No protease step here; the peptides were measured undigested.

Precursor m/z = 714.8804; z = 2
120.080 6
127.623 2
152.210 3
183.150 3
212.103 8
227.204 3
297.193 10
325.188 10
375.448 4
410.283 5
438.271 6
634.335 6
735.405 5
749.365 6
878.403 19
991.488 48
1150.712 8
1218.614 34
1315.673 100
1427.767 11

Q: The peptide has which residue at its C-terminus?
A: The residue is glycine (G).

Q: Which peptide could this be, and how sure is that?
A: IPGGIIEDSCVLRG
Match confidence: 99%

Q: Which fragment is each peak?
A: 183.150 = a2 | 212.103 = internal-PGG | 297.193 = a4 | 325.188 = b4 | 438.271 = b5 | 634.335 = y6 | 749.365 = y7 | 878.403 = y8 | 991.488 = y9 | 1218.614 = y12 | 1315.673 = y13

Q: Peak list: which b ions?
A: b4 and b5.

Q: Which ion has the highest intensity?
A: Peak m/z 1315.673 -> y13: the last 13 residues (PGGIIEDSCVLRG), charge 1+.